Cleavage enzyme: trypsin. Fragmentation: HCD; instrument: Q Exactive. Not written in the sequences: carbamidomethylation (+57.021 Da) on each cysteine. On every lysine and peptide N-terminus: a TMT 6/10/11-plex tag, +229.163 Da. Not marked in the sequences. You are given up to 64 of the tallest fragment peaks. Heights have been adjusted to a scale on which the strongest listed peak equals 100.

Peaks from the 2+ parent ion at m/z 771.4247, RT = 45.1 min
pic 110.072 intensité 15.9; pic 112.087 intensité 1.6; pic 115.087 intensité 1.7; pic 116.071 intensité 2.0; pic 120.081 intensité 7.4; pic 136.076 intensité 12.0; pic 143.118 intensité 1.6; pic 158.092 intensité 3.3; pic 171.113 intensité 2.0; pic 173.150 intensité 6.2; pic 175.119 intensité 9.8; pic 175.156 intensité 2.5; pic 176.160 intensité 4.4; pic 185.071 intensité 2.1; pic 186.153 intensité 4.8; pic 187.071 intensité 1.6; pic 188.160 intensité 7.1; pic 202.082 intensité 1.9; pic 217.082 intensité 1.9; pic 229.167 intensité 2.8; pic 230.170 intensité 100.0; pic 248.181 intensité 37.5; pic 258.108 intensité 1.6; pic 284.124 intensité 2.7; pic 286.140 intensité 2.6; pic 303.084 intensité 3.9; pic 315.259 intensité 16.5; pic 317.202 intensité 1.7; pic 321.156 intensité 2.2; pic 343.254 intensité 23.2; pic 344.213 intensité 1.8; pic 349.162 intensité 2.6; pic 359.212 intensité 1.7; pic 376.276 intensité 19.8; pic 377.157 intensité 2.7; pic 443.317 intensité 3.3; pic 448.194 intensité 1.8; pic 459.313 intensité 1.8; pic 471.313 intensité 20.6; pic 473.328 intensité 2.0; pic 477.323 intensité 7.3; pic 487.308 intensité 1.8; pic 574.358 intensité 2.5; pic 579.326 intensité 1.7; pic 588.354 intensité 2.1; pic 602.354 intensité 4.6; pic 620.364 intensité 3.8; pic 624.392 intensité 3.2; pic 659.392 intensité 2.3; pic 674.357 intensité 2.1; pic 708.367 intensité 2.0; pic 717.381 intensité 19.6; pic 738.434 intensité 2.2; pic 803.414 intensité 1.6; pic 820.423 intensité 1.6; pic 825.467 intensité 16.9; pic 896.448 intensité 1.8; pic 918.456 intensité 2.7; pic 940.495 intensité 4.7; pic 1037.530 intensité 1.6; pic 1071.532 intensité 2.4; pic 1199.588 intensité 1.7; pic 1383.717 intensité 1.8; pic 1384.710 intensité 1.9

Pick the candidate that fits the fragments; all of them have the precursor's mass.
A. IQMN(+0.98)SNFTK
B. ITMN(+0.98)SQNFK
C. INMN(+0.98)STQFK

(A)

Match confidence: 0.99
Fragment assignments: F immonium 120.081; cleaved tag 230.170; a1 315.259; b1 343.254; y1 376.276; a2 443.317; y2-H2O 459.313; b2 471.313; y2 477.323; a3 574.358; b3 602.354; y3 624.392; b4 717.381; y4 738.434; y5 825.467; b6 918.456; y6 940.495; y7 1071.532; y8 1199.588